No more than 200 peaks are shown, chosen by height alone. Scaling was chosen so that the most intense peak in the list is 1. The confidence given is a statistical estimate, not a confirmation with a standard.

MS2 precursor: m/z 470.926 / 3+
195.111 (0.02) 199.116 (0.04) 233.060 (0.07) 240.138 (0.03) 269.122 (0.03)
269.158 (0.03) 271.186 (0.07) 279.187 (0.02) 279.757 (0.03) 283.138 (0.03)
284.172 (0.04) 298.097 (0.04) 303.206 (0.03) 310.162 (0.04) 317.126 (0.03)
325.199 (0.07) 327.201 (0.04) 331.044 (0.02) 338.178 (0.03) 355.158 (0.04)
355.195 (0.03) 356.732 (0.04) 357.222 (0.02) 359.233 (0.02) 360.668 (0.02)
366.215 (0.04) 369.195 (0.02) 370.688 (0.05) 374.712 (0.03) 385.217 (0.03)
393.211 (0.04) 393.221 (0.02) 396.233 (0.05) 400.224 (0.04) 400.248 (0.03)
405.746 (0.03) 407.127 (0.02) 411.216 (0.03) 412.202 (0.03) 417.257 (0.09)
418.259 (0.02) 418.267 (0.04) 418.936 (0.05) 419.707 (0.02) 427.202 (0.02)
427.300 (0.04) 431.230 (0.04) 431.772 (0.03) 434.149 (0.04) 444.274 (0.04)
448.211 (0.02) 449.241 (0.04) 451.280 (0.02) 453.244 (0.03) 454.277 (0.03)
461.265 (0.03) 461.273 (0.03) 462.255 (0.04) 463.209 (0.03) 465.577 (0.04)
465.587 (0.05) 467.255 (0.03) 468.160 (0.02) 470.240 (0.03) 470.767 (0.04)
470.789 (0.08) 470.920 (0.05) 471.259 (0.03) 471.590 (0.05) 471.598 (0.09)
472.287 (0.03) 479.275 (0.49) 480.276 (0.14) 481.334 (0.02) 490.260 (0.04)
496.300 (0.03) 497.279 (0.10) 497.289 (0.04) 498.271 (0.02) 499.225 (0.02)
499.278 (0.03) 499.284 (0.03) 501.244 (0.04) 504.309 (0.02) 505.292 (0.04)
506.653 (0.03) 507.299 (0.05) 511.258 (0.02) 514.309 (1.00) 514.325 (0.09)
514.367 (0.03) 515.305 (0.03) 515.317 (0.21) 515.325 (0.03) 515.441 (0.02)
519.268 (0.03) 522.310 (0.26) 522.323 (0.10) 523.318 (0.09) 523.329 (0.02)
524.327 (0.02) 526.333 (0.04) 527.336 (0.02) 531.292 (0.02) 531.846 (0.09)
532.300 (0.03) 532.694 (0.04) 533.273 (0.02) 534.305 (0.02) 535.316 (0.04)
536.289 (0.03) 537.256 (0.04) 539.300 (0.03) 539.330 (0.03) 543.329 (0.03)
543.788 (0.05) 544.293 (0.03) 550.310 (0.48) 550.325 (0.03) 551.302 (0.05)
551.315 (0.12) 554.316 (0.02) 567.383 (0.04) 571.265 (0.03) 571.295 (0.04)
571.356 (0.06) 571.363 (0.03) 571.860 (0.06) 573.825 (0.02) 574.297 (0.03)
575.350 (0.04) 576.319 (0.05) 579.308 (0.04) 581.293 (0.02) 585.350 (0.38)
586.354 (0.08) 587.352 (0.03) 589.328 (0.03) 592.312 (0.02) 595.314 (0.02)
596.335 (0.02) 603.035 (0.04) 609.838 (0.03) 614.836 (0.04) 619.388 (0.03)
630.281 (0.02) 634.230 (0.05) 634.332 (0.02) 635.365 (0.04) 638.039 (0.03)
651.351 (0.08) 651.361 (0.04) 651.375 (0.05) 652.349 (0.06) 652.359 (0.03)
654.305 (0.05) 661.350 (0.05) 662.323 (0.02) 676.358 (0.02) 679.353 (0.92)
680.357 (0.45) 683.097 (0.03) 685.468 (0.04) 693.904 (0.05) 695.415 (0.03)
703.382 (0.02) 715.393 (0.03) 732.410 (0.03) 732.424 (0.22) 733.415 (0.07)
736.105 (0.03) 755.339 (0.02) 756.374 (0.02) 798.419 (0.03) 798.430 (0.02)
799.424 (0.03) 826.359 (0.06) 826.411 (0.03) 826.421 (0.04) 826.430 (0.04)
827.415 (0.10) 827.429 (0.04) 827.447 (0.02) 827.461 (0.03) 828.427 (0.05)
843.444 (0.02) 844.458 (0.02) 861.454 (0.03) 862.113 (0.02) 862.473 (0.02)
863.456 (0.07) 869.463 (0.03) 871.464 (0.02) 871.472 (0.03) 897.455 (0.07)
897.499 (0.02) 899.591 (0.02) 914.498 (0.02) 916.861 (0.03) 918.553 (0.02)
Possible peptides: {"RPAPGAEFAPNKR": "99%"}
Matched intensity: 46%; Cleavages seen: 8 of 12; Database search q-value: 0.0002; Source protein: Non-POU domain-containing octamer-binding protein (Nono, Q99K48); Organism: Mus musculus; Residues whose order the peaks leave open: R1-P2, P4-G5, N11-R13
What each peak is: 240.138: b5++, 283.138: APN internal, 325.199: b3+, 355.158: PGAE internal, 400.224: y3-NH3+, 417.257: y3+, 418.259: y3+ 13C, 431.230: y7++, 449.241: b9++, 451.280: a5+, 461.265: b5-H2O+, 462.255: b5-NH3+, 479.275: b5+, 480.276: b5+ 13C, 496.300: y4-H2O+, 497.279: y4-NH3+, 514.309: y4+, 532.300: b6-H2O+, 543.788: y10++, 544.293: y10++ 13C, 550.310: b6+, 551.315: b6+ 13C, 579.308: y11++, 585.350: y5+, 586.354: y5+ 13C, 587.352: y5+ 13C2, 651.361: a7+, 652.359: a7+ 13C, 661.350: b7-H2O+, 662.323: b7-NH3+, 679.353: b7+, 680.357: b7+ 13C, 715.393: y6-NH3+, 732.410: y6+, 798.430: a8+, 826.421: b8+, 827.429: b8+ 13C, 843.444: y7-H2O+, 861.454: y7+, 869.463: a9+, 897.455: b9+, 914.498: y8-H2O+

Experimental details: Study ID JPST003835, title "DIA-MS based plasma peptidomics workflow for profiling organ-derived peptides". Biological source: Mus musculus. The sample: material: kidney; extract: endogenous peptide extract. Protease: none. These spectra were measured on timsTOF HT.